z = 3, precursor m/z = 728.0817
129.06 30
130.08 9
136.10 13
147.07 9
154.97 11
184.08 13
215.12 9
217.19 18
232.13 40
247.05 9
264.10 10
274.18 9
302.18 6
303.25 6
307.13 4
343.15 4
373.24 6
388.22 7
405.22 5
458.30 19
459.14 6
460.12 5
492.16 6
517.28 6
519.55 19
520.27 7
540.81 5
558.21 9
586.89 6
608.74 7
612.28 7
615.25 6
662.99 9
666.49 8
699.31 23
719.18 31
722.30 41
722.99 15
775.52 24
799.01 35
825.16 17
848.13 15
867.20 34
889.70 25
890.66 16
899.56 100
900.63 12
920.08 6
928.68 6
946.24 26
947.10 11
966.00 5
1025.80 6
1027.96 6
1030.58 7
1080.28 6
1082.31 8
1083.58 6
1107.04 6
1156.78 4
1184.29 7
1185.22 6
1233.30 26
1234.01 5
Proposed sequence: QYIEFVADRLLLELGFKK (90%)
Modifications: none; Molecular formula: C104H164N24O27; Monoisotopic mass: 2181.2198 Da; Precursor error: +1.6 ppm; Intensity explained: 23%; Bonds covered: 5 of 17; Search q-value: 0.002; Neutral mass: 2181.223 Da
Peak identities:
129.06 30 y(1)-H2O
130.08 9 unassigned
136.10 13 Y immonium
147.07 9 y(1)
154.97 11 unassigned
184.08 13 unassigned
215.12 9 unassigned
217.19 18 unassigned
232.13 40 unassigned
247.05 9 unassigned
264.10 10 a(2)
274.18 9 b(2)-H2O
302.18 6 unassigned
303.25 6 unassigned
307.13 4 unassigned
343.15 4 unassigned
373.24 6 unassigned
388.22 7 b(3)-NH3
405.22 5 unassigned
458.30 19 unassigned
459.14 6 unassigned
460.12 5 unassigned
492.16 6 unassigned
517.28 6 b(4)-NH3
519.55 19 unassigned
520.27 7 unassigned
540.81 5 unassigned
558.21 9 unassigned
586.89 6 unassigned
608.74 7 y(10)^2
612.28 7 unassigned
615.25 6 unassigned
662.99 9 unassigned
666.49 8 unassigned
699.31 23 unassigned
719.18 31 unassigned
722.30 41 precursor-H2O^3
722.99 15 unassigned
775.52 24 unassigned
799.01 35 unassigned
825.16 17 y(14)^2
848.13 15 unassigned
867.20 34 unassigned
889.70 25 y(15)^2
890.66 16 unassigned
899.56 100 unassigned
900.63 12 unassigned
920.08 6 unassigned
928.68 6 unassigned
946.24 26 y(16)^2
947.10 11 unassigned
966.00 5 unassigned
1025.80 6 unassigned
1027.96 6 unassigned
1030.58 7 unassigned
1080.28 6 unassigned
1082.31 8 unassigned
1083.58 6 unassigned
1107.04 6 unassigned
1156.78 4 unassigned
1184.29 7 unassigned
1185.22 6 unassigned
1233.30 26 unassigned
1234.01 5 unassigned

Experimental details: Species: Xenopus laevis. The peptides come from proteins digested with trypsin. Which instrument and fragmentation? Orbitrap Fusion and HCD. Fragment m/z values are accurate only to about 0.5.